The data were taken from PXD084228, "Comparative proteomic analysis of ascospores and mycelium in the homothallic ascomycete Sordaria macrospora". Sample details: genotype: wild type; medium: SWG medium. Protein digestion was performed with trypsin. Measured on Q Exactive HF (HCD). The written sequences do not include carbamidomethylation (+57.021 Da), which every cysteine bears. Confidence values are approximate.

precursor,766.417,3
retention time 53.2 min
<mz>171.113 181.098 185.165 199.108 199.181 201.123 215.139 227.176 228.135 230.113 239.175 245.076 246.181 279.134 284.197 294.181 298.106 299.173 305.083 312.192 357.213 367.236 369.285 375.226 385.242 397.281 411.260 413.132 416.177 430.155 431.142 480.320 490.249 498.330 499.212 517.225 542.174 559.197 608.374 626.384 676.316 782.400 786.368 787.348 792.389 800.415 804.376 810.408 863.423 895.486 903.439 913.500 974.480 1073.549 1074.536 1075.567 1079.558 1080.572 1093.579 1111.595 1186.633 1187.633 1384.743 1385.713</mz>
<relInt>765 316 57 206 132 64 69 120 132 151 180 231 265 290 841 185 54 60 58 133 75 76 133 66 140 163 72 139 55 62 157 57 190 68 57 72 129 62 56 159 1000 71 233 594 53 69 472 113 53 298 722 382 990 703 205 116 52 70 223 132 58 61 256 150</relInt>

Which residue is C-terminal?
K, that is, lysine.

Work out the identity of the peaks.
- 246.181: y2
- 375.226: y3
- 490.249: y4
- 676.316: y6
- 804.376: y7
- 903.439: y8
- 974.480: y9
- 1073.549: y10
- 1186.633: y11
- 1384.743: y13
- 171.113: b2
- 284.197: b3
- 397.281: b4
- 498.330: b5
- 626.384: b6
- 913.500: b9
- 1111.595: b11
- 357.213: y3-H2O
- 786.368: y7-H2O
- 787.348: y7-NH3
- 480.320: b5-H2O
- 608.374: b6-H2O
- 895.486: b9-H2O
- 1093.579: b11-H2O
- 369.285: a4
- 181.098: int(PT-H2O)
- 199.108: int(PT)
- 199.181: int(II-CO)
- 215.139: int(IT)
- 227.176: int(II)
- 228.135: int(VQ)
- 230.113: int(TQ)
- 245.076: int(ED)
- 294.181: int(PTI-H2O)
- 299.173: int(AVQ)
- 312.192: int(PTI)
- 385.242: int(TIVA)
- 411.260: int(PTIV)
- 416.177: int(QGTE)
- 430.155: int(QGED)
- 431.142: int(GEDE)
- 1187.633: y11 M+1

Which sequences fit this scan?
1. VAIITQGTEPTIVAVQGEDEVK	99%

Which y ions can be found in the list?
y2, y3, y4, y6, y7, y8, y9, y10, y11 and y13.